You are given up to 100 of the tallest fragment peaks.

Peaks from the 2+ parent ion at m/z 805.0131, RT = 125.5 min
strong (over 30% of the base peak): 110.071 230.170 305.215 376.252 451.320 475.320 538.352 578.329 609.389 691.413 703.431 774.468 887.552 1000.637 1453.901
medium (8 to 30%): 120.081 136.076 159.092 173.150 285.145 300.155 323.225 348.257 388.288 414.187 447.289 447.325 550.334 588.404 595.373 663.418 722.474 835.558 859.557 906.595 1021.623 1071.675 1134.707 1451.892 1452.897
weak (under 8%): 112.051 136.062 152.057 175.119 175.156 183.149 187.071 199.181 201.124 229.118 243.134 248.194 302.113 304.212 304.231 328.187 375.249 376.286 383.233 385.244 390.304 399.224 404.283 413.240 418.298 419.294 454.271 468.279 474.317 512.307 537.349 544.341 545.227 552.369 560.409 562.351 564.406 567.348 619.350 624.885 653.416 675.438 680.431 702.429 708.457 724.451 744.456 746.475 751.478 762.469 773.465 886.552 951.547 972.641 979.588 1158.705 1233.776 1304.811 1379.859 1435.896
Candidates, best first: {"(tmtpro)-AVLDALLASK(tmtpro)": 0.99}
Modifications: a TMTpro tag on the N-terminus and a TMTpro tag on K10; Molecular formula: C61[13C]14H131N13[15N]4O20; Error: +0.6 ppm; Matched intensity: 57%; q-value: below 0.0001; Organism: Homo sapiens; Precursor neutral mass: 1608.012 Da
Fragment ions:
mz,ion
376.252,b1
703.431,b4
774.468,b5
887.552,b6
475.320,b2
451.320,y1
538.352,y2
609.389,y3
305.215,whole tag
1000.637,b7
722.474,y4
348.257,a1
588.404,b3
906.595,y6
1071.675,b8
835.558,y5
447.325,a2
1134.707,y8
859.557,a6
1021.623,y7
300.155,internal LDA
746.475,a5
413.240,internal LDAL
1233.776,y9
399.224,internal VLDA
560.409,a3
1158.705,b9
972.641,a7
328.187,internal VLD
187.071,internal DA
675.438,a4
201.124,internal LD-CO
229.118,internal LD
385.244,internal LLAS

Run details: Biological source: Homo sapiens. The enzyme used for digestion was trypsin. Instrument = Orbitrap Exploris 480; fragmentation = HCD.